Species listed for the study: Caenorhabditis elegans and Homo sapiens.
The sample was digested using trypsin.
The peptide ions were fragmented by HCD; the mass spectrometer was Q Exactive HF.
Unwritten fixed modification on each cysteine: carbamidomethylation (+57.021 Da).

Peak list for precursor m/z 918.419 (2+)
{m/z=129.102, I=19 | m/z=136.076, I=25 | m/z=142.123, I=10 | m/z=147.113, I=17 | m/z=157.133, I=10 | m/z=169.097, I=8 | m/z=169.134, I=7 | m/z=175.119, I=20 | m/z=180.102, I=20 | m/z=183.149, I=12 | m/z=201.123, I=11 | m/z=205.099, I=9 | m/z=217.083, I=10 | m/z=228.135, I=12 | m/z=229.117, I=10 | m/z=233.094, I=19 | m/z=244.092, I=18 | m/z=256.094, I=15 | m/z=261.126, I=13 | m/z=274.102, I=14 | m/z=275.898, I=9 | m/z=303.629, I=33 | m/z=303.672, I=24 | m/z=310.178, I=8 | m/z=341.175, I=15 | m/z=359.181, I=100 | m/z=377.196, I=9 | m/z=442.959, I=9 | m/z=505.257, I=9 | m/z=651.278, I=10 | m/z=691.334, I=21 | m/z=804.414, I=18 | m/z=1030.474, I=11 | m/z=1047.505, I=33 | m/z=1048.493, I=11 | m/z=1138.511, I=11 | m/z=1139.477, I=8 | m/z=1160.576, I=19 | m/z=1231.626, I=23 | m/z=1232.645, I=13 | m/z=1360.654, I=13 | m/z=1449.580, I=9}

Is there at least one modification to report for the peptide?
Yes, this peptide has oxidation on W13.

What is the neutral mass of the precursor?
The calculation (m/z − 1.00728) × 2 returns 1834.823 Da.

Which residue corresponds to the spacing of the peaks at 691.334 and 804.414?
The observed gap, 113.080, agrees with the residue mass of leucine or isoleucine (L/I), 113.084.

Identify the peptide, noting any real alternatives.
MTDQEAIQDLWQW[Oxidation]R
Est. probability: 0.90

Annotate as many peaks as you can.
- y(1)+, 175.119
- a(2)+, 205.099
- b(2)+, 233.094
- y(2)-H2O+, 359.181
- y(2)+, 377.196
- y(3)+, 505.257
- y(4)+, 691.334
- y(5)+, 804.414
- y(7)-NH3+, 1030.474
- y(7)+, 1047.505
- y(8)+, 1160.576
- y(9)+, 1231.626
- y(10)+, 1360.654